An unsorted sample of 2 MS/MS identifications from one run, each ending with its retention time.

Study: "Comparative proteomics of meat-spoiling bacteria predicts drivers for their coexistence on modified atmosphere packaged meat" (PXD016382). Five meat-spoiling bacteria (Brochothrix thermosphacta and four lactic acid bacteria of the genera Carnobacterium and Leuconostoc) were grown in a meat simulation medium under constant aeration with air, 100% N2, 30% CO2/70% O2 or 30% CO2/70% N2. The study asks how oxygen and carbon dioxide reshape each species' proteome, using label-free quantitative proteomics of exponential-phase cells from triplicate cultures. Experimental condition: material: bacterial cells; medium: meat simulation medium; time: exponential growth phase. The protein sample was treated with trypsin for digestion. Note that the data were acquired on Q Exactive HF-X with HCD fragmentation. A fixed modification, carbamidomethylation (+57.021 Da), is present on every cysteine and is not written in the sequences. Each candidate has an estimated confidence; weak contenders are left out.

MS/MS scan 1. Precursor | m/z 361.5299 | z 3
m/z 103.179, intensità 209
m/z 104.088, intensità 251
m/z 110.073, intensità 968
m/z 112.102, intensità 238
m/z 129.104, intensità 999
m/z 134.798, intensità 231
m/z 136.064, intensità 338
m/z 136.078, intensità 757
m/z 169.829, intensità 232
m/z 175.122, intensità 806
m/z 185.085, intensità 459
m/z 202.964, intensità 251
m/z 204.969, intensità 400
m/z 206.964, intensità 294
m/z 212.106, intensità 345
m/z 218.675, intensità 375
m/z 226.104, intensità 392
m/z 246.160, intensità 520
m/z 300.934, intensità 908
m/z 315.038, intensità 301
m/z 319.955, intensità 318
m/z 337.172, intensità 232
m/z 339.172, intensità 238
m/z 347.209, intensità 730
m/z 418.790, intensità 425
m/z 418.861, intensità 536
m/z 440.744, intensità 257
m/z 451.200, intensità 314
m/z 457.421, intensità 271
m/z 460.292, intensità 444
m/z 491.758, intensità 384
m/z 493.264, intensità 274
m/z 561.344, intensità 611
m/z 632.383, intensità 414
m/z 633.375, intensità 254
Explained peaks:
| m/z | ion |
|---|---|
| 175.12 | y1 +R |
| 246.16 | y2 +A |
| 347.21 | y3 +T |
| 460.29 | y4 +L |
| 561.34 | y5 +T |
| 632.38 | y6 +A |
| 493.26 | y9^2+ +SEH |
| 451.20 | b4 |
| 226.10 | b4^2+ |
| 440.74 | y8-18^2+ |
| 110.07 | H immonium |
Likeliest peptide: PSEHATLTAR - 99%
Retention time: 24.2 min

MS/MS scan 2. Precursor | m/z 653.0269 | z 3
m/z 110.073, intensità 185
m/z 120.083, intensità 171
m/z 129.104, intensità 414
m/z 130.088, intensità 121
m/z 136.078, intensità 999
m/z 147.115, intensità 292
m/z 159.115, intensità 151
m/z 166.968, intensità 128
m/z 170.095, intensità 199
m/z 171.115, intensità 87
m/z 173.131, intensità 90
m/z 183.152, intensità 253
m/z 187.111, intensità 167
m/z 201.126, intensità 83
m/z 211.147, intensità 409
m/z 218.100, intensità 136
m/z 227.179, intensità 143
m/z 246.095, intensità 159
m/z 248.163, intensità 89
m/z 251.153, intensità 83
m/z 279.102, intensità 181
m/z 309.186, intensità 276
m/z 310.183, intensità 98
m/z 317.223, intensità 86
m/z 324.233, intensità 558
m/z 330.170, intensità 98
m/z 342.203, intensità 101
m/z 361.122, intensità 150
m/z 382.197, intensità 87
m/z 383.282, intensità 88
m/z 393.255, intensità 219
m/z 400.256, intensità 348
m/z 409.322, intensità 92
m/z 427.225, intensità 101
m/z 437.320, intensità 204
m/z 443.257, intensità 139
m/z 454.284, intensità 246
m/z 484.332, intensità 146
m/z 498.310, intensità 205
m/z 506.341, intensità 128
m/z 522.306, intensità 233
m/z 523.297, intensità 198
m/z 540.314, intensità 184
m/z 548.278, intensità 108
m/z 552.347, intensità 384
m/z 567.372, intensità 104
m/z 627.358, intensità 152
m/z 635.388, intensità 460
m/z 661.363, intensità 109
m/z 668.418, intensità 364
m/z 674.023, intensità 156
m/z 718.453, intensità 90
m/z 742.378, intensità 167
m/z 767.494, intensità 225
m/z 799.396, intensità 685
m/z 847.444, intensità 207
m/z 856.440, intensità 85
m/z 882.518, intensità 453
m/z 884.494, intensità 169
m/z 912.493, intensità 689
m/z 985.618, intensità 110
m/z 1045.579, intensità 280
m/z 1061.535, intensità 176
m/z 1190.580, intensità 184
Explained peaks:
| m/z | ion |
|---|---|
| 147.12 | y1 +K |
| 317.22 | y3 +AV |
| 159.12 | y3^2+ |
| 454.28 | y4 +H |
| 567.37 | y5 +I |
| 668.42 | y6 +T |
| 767.49 | y7 +V |
| 882.52 | y8 +D |
| 1045.58 | y9 +Y |
| 523.30 | y9^2+ |
| 383.28 | b3 +RIL |
| 498.31 | b4 +D |
| 627.36 | b5 +E |
| 742.38 | b6 +N[Deamidated] |
| 799.40 | b7 +G |
| 912.49 | b8 +L |
| 1190.58 | b10 +YD |
| 856.44 | b15^2+ |
| 129.10 | y1-18 |
| 130.09 | y1-17 |
| 847.44 | b15-18^2+ |
| 884.49 | a8 |
| 171.12 | int(GL) |
| 173.13 | int(VT-28) |
| 201.13 | int(VT) |
| 227.18 | int(IL) |
| 251.15 | int(IH) |
| 279.10 | int(YD) |
| 110.07 | H immonium |
| 136.08 | Y immonium |
Likeliest peptide: RILDEN[Deamidated]GLYDVTIHAVK - 99%
Retention time: 48.9 min